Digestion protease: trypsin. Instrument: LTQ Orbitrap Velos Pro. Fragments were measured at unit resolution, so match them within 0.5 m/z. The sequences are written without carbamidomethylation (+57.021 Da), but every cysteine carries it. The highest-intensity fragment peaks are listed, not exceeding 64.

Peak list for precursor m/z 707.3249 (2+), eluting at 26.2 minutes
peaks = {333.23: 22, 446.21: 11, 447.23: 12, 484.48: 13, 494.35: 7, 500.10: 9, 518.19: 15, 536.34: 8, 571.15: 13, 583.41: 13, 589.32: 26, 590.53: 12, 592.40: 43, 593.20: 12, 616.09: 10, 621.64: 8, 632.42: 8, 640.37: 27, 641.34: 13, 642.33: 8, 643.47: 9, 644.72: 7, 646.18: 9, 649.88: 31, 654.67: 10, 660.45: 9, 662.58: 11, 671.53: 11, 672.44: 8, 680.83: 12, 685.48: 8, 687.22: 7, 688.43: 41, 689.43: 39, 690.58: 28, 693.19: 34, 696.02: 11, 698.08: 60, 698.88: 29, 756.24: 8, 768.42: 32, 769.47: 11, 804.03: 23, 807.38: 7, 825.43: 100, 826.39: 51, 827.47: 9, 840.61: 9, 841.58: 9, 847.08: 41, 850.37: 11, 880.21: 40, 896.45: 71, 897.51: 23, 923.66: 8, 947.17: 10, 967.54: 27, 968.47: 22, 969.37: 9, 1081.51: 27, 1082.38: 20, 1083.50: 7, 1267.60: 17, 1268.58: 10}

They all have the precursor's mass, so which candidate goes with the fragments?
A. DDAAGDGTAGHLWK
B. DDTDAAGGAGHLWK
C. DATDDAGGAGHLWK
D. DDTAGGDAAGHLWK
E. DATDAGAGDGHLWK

Which one? B, DDTDAAGGAGHLWK. The b and y ions that match come to 10 for A, 18 for B, 15 for C, 13 for D and 9 for E.

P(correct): 99%
Peak identities:
825.43	y8
896.45	y9
698.08	parent-H2O++
826.39	y8 isotope
592.40	y12++
768.42	y7
649.88	y13++
1081.51	b12
967.54	y10
640.37	y5
589.32	b6
897.51	y9 isotope
333.23	y2
1082.38	b12 isotope
1267.60	b13
518.19	b5
583.41	y4
571.15	b6-H2O
484.48	y10++
641.34	y5 isotope
447.23	b4
446.21	y3
769.47	y7 isotope
1268.58	b13 isotope
500.10	b5-H2O
646.18	b7
756.24	b9-H2O
807.38	y8-H2O